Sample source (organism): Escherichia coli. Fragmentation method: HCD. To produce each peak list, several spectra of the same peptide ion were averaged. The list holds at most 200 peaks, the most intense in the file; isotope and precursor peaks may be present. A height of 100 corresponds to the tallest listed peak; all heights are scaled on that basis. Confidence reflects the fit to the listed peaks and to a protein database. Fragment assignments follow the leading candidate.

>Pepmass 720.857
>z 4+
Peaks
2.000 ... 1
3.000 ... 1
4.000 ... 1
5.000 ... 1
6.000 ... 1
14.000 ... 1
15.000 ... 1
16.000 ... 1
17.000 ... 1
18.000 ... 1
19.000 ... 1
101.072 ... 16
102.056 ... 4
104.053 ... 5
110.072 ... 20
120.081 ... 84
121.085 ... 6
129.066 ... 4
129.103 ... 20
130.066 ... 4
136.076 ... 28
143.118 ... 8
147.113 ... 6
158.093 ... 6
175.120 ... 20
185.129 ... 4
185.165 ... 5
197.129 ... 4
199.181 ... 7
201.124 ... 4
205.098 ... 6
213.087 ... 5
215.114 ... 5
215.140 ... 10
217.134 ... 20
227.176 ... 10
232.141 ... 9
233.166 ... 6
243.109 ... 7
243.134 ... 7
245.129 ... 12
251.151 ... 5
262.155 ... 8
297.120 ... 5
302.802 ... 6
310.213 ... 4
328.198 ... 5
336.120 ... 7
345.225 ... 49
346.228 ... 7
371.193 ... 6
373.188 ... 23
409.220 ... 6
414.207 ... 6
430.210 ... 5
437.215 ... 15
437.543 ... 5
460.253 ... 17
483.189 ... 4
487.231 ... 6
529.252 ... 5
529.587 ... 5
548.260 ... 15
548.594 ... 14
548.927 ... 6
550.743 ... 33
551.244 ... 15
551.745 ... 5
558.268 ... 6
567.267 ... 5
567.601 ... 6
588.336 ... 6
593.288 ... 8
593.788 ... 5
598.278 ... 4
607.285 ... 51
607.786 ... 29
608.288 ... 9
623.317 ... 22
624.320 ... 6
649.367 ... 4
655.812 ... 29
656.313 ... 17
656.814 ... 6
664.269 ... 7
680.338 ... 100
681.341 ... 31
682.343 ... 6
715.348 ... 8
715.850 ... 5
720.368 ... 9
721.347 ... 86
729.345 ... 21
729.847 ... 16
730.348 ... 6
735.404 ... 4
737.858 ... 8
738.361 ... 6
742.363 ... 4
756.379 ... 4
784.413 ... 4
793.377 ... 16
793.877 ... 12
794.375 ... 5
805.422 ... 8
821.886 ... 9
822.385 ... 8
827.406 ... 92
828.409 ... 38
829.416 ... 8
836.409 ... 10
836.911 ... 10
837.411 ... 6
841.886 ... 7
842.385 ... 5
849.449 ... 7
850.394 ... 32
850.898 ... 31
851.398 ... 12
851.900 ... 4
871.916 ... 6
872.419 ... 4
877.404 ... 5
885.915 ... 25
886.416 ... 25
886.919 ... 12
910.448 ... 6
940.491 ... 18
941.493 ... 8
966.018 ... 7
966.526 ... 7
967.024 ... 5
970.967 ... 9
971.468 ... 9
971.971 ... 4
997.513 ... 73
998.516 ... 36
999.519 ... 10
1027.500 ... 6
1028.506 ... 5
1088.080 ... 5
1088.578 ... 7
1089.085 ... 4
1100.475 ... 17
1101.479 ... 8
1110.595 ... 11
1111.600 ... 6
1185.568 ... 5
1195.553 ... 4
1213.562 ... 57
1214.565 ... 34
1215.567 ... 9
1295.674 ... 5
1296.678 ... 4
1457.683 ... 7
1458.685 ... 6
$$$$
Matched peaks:
175.12 y1
232.14 y2
345.23 y3
460.25 y4
623.32 y5
680.34 y6
827.41 y7
414.21 y7++
940.49 y8
997.51 y9
1110.60 y10
1295.67 y13
437.22 b4
742.36 b7
1100.48 b10
550.74 b10++
1213.56 b11
607.29 b11++
655.81 b12++
437.54 b12+++
1457.68 b13
729.35 b13++
793.38 b14++
529.25 b14+++
821.89 b15++
548.26 b15+++
850.39 b16++
567.27 b16+++
885.92 b17++
970.97 b19++
158.09 y1-NH3
215.11 y2-NH3
328.20 y3-NH3
1195.55 b11-H2O
598.28 b11-H2O++
841.89 b16-NH3++
877.40 b17-NH3++
409.22 a4
1185.57 a11
129.07 internal GA
185.13 internal AL
205.10 internal FG
217.13 internal PF-CO
243.11 internal QGG
245.13 internal PF
251.15 internal IH
336.12 internal GYD
373.19 internal PFQ
430.21 internal PFQG
483.19 internal FGYD
487.23 internal PFQGG
558.27 internal PFQGGA
664.27 internal PAHNED
101.07 Imm-Q
102.06 Imm-E
110.07 Imm-H
120.08 Imm-F
136.08 Imm-Y
121.09 Imm-F 13C
346.23 y3 13C
529.59 b14+++ 13C
548.59 b15+++ 13C
548.93 b15+++ 13C2
551.24 b10++ 13C
551.75 b10++ 13C2
567.60 b16+++ 13C
607.79 b11++ 13C
608.29 b11++ 13C2
624.32 y5 13C
656.31 b12++ 13C
656.81 b12++ 13C2
681.34 y6 13C
682.34 y6 13C2
729.85 b13++ 13C
730.35 b13++ 13C2
793.88 b14++ 13C
794.38 b14++ 13C2
822.39 b15++ 13C
828.41 y7 13C
829.42 y7 13C2
842.39 b16-NH3++ 13C
850.90 b16++ 13C
851.40 b16++ 13C2
851.90 b16++ 13C3
886.42 b17++ 13C
886.92 b17++ 13C2
941.49 y8 13C
971.47 b19++ 13C
971.97 b19++ 13C2
998.52 y9 13C
999.52 y9 13C2
1101.48 b10 13C
1111.60 y10 13C
1214.57 b11 13C
1215.57 b11 13C2
1296.68 y13 13C
1458.69 b13 13C
Best hit: ADIHPAHNEDLPFQGGALGLFGYDLGR (99%)
PTMs: none; Formula: C130H190N36O39; Calculated mass: 2879.3991 Da; Intensity explained: 80%